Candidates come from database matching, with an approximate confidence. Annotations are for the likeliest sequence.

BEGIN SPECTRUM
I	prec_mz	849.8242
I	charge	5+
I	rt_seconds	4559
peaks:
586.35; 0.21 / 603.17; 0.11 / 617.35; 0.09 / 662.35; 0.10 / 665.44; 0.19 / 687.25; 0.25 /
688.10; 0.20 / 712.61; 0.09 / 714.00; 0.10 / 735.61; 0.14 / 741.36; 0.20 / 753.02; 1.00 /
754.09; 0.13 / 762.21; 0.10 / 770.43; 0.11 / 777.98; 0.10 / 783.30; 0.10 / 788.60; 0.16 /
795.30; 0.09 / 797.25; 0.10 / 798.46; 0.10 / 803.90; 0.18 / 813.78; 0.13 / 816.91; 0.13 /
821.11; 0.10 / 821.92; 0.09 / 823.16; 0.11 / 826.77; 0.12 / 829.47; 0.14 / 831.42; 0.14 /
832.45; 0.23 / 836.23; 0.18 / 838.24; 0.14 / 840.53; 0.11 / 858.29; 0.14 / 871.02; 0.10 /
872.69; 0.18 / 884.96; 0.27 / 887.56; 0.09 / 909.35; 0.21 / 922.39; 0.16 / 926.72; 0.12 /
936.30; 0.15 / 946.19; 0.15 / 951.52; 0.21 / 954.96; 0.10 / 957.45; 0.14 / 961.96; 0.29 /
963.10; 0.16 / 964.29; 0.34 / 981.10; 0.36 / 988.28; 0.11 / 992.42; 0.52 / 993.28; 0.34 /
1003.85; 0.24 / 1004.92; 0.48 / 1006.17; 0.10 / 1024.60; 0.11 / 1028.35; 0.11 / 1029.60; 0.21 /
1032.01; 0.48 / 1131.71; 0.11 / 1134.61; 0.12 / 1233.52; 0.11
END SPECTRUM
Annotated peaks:
992.42  b(17)^2
1032.01  y(19)^2
1004.92  y(27)^3
981.10  y(18)^2
829.47  b(7)-H2O
1134.61  b(10)
1233.52  b(11)
1131.71  y(21)^2
617.35  b(11)^2
Putative IDs:
- MFIIDKVDGDVC[+57.0215]SLNEFSITGSTYAPEGEVLKN[+0.9840]DKPVR - fair, 70%
- other - speculative, 30%
Observed mass: 4244.085 Da

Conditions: Enzymatic digestion was performed using trypsin. Fragmentation was carried out by CID. Fragment m/z values are accurate only to about 0.5.